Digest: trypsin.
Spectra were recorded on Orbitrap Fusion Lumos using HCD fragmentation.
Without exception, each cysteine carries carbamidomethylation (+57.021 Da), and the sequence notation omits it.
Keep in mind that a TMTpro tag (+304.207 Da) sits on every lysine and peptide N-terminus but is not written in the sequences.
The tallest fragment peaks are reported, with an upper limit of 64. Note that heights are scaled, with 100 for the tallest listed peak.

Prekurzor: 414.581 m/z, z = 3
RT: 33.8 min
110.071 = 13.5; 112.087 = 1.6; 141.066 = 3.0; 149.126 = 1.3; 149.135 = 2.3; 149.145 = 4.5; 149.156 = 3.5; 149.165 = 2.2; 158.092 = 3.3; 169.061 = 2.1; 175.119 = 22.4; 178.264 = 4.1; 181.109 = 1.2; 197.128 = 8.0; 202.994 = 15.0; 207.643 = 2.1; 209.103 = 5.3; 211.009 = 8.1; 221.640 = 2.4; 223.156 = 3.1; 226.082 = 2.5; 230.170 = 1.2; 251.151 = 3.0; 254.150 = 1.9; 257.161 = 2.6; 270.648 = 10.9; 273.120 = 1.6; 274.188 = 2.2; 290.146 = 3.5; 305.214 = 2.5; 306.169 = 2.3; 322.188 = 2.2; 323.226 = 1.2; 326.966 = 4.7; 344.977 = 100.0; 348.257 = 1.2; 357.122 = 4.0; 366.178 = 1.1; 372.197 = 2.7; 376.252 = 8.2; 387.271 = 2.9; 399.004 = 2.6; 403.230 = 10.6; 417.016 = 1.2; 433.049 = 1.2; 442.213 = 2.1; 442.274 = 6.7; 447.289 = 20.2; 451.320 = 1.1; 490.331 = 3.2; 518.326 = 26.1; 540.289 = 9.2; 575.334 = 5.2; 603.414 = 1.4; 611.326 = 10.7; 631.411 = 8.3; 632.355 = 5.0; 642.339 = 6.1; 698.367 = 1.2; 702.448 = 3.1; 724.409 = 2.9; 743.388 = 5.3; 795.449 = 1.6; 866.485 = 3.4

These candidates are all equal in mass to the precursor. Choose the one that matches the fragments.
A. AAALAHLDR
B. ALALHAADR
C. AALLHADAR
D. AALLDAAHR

It's A: AAALAHLDR.

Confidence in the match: 99%
Annotation: imm H = 110.071, imm R-NH3 = 112.087, y1-NH3 = 158.092, y1 = 175.119, AH-CO internal = 181.109, AH internal = 209.103, HL-CO internal = 223.156, HL internal = 251.151, y4^2 = 270.648, y2-NH3 = 273.120, y2 = 290.146, cleaved tag = 305.214, y5^2 = 306.169, LAH internal = 322.188, a1 = 348.257, HLD internal = 366.178, b1 = 376.252, y3 = 403.230, b2 = 447.289, a3 = 490.331, b3 = 518.326, y4 = 540.289, a4 = 603.414, y5 = 611.326, b4 = 631.411, b5 = 702.448, y6 = 724.409, y7 = 795.449, y8 = 866.485